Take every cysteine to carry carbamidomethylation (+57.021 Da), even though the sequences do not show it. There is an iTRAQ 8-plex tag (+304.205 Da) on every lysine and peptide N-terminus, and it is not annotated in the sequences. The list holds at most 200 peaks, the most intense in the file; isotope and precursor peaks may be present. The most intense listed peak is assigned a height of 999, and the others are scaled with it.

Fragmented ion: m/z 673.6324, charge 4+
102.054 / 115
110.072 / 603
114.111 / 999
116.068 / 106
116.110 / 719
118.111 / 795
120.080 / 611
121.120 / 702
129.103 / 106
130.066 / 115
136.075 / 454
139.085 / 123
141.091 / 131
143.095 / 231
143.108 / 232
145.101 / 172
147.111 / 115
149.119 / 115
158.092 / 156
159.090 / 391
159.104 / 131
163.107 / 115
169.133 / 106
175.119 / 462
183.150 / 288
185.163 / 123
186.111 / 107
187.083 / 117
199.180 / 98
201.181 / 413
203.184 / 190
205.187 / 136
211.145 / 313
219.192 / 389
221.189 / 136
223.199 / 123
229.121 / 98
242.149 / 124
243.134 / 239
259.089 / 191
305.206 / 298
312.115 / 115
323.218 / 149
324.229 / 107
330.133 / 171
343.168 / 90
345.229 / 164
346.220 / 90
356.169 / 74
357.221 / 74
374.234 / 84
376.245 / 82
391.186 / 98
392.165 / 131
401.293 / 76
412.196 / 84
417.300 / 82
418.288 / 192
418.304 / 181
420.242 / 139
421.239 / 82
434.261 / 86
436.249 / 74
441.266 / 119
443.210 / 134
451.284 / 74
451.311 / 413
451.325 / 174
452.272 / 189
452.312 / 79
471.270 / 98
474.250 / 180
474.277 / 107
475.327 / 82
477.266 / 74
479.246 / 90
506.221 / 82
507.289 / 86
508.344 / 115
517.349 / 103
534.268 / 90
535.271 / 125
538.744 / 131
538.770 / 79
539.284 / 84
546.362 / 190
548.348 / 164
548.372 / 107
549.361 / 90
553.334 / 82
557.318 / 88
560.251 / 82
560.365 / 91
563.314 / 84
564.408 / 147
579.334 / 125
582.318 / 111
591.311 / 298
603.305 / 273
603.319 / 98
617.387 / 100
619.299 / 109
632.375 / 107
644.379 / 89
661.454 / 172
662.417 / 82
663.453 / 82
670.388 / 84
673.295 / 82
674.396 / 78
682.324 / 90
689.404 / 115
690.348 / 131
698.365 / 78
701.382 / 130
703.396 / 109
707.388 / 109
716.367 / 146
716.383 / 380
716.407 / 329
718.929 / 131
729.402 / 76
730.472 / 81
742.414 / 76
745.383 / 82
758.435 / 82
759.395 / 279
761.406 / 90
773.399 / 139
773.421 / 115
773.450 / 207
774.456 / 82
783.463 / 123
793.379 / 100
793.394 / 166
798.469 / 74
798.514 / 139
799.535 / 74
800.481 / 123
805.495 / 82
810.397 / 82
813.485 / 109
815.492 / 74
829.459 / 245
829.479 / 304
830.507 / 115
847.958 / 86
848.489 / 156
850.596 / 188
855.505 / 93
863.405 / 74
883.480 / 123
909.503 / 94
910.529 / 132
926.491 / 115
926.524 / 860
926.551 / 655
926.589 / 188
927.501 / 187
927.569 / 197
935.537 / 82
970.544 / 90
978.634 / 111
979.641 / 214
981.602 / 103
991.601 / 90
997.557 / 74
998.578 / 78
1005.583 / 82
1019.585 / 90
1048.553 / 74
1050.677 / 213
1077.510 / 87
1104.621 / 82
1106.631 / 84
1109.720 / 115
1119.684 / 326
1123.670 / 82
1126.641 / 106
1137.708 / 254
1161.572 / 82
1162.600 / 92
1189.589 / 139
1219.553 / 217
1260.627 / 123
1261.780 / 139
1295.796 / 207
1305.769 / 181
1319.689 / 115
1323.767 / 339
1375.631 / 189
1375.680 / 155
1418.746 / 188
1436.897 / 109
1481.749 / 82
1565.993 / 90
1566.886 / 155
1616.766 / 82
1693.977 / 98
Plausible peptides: {"LKEASWLEEAPLLEEAVR": 0.99}
Mods: only the fixed ones
Chemical formula: C108[13C]14H199N29[15N]2O36
Error: -3.7 ppm
Explained intensity: 29%
Backbone bonds with an ion: 15 of 17
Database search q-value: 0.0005
Protein match: Anion exchange protein (SLC4A1, A0ABI7ZBZ1)
Protein's organism: Felis catus
Peak labels:
175.119	y1
345.229	y3
603.305	y5
716.383	y6
829.479	y7
926.524	y8
997.557	y9
418.304	b1
850.596	b2
979.641	b3
1050.677	b4
1137.708	b5
1323.767	b6
1436.897	b7
718.929	b7^2
783.463	b8^2
158.092	y1-17
229.121	y4-17^2
909.503	y8-17
1119.684	b5-18
1305.769	b6-18
1295.796	a6
324.229	internal PLL
443.210	internal LEEA
102.054	imm(E)
159.090	imm(W)
114.111	reporter
116.110	reporter
118.111	reporter
121.120	reporter

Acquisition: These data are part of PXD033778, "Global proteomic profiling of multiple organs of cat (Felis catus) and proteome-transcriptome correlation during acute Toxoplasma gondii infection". Derived from Felis catus. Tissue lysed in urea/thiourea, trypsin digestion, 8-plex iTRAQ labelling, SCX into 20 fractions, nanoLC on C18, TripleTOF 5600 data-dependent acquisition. Recorded for this sample: time: 7 days post-infection. The protease here was trypsin. The experiment used TripleTOF 5600 as its mass spectrometer.